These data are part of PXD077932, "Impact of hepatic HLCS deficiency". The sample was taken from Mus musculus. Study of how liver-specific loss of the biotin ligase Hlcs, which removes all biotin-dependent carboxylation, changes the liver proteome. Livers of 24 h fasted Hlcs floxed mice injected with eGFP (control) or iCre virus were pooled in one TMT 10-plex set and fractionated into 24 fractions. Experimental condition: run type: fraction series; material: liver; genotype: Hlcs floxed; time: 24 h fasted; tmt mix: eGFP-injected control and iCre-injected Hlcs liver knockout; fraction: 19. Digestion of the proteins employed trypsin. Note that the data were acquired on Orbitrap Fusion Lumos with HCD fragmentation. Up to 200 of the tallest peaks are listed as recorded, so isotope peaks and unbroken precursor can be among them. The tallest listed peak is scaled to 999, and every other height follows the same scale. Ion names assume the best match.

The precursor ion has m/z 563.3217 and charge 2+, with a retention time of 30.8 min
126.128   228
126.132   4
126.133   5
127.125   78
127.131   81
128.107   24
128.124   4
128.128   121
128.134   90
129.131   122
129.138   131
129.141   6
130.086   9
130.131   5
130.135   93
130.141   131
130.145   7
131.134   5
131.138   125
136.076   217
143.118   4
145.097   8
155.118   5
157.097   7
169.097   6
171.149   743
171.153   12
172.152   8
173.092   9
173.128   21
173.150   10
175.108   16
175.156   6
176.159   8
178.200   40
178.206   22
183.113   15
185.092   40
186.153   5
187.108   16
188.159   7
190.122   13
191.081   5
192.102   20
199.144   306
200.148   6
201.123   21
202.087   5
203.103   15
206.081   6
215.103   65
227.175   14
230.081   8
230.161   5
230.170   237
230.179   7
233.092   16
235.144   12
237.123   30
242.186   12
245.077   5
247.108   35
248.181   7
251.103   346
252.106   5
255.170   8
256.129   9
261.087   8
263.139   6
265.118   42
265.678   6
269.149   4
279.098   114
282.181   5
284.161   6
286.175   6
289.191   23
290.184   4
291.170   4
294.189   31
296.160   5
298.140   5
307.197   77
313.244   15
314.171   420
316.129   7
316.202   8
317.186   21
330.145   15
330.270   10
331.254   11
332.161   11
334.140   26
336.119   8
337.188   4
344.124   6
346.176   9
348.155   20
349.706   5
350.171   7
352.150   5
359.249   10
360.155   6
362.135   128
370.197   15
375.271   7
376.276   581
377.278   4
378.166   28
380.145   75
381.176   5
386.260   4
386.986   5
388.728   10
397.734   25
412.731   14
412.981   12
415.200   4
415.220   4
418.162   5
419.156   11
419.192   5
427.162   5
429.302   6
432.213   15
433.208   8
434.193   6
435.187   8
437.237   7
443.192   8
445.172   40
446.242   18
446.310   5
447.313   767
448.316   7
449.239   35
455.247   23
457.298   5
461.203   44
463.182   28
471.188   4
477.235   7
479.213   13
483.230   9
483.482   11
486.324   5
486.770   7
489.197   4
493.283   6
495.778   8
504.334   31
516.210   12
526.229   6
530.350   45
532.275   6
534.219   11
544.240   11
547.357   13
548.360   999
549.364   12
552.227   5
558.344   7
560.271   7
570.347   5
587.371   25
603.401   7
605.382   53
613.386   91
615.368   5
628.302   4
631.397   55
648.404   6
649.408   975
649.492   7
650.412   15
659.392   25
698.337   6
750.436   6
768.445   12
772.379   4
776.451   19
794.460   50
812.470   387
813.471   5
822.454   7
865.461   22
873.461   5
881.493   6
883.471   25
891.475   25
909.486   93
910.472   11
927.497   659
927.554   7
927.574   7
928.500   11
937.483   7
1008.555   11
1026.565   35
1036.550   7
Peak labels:
126.128 → tag reporter
126.132 → tag reporter
126.133 → tag reporter
127.125 → tag reporter
127.131 → tag reporter
128.124 → tag reporter
128.128 → tag reporter
128.134 → tag reporter
129.131 → tag reporter
129.138 → tag reporter
129.141 → tag reporter
130.131 → tag reporter
130.135 → tag reporter
130.141 → tag reporter
130.145 → tag reporter
131.134 → tag reporter
131.138 → tag reporter
136.076 → immonium Y
145.097 → int. TA-CO
171.149 → a2
172.152 → a2 13C
173.092 → int. TA
175.108 → int. TT-CO
185.092 → int. TT-H2O
187.108 → int. VD-CO
199.144 → b2
200.148 → b2 13C
203.103 → int. TT
215.103 → int. VD
230.170 → whole tag
237.123 → int. YT-CO
247.108 → int. YT-H2O
251.103 → int. DY-CO
252.106 → int. DY-CO 13C
265.118 → int. YT
279.098 → int. DY
286.175 → a3
296.160 → b3-H2O
314.171 → b3
316.202 → y4-H2O++
359.249 → y1-NH3
362.135 → int. DYT-H2O
376.276 → y1
377.278 → y1 13C
378.166 → int. VDY
380.145 → int. DYT
397.734 → y5-H2O++
429.302 → y2-H2O
447.313 → y2
448.316 → y2 13C
449.239 → a4
455.247 → y6-H2O++
477.235 → b4
479.213 → int. VDYT
530.350 → y3-H2O
548.360 → y3
549.364 → y3 13C
560.271 → b5-H2O
631.397 → y4-H2O
649.408 → y4
650.412 → y4 13C
794.460 → y5-H2O
812.470 → y5
813.471 → y5 13C
909.486 → y6-H2O
910.472 → y6-NH3
927.497 → y6
928.500 → y6 13C
1008.555 → y7-H2O
1026.565 → y7
Peptide call: VVDYTTAK[+229.1629] - 99%
Modified residues: a TMT 6/10/11-plex tag on K8 | Calculated mass: 1124.6280 Da | Matched intensity: 85% | Protein: Ras-related protein Rab-1A (Rab1a, P62821) | Organism: Mus musculus | Observed mass: 1124.629 Da